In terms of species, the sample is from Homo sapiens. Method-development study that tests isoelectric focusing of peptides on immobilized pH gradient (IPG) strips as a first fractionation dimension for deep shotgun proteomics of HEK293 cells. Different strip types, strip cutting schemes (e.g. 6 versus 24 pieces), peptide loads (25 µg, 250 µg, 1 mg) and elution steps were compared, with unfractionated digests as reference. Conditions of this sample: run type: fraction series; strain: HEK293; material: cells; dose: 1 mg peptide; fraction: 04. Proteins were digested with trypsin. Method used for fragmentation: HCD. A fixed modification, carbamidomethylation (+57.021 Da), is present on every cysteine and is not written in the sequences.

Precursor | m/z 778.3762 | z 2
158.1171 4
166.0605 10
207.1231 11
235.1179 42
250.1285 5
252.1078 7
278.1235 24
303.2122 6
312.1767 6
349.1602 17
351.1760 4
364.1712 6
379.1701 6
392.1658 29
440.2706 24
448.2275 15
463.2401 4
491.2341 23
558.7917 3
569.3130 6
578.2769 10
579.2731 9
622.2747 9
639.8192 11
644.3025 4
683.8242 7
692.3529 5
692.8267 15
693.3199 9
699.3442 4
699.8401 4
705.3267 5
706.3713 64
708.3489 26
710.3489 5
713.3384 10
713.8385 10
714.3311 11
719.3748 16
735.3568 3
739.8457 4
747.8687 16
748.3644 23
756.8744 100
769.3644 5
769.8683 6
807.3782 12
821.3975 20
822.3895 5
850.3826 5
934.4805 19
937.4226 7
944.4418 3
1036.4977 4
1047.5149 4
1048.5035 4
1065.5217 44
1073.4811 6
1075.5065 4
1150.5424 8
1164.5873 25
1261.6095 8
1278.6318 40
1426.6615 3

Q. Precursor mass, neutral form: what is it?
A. Neutral mass = 2 × (m/z − 1.00728) = 1554.738 Da.

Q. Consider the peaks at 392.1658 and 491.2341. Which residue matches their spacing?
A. Gap 99.0683: valine (V), residue mass 99.0684.

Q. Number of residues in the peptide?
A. Residue count: 12.

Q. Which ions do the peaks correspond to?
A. 303.2122 (y_2 +RK), 440.2706 (y_3 +H), 569.3130 (y_4 +E), 706.3713 (y_5 +H), 821.3975 (y_6 +D), 934.4805 (y_7 +I), 1065.5217 (y_8 +M), 1164.5873 (y_9 +V), 1278.6318 (y_10 +N), 639.8192 (y_10++), 708.3489 (y_11++ +H), 278.1235 (b_2 +[+43.0058]-PH), 392.1658 (b_3 +N), 491.2341 (b_4 +V), 622.2747 (b_5 +M), 735.3568 (b_6 +I), 850.3826 (b_7 +D), 705.3267 (b_11++), 1047.5149 (y_8-H2O), 1048.5035 (y_8-NH3), 1261.6095 (y_10-NH3), 699.3442 (y_11-H2O++), 699.8401 (y_11-NH3++), 250.1285 (a_2), 364.1712 (a_3), 463.2401 (a_4), 822.3895 (a_7), 769.8683 (p-NH3++), 252.1078 (int HN), 351.1760 (int HNV)

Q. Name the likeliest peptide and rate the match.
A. [+43.0058]-PHNVMIDHEHRK
Estimated confidence: 99%
Runners-up: nothing close

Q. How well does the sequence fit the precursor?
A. Calculation gives m/z 778.3810, hence an error of -6.1 ppm.

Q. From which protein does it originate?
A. Casein kinase II subunit alpha (CSNK2A1, P68400), residues 159 to 170; it is shared, with other genes numbering 1.

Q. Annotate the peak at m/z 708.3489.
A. Assignment for m/z 708.3489: y_11++, i.e. the last 11 residues (HNVMIDHEHRK), charge 2+.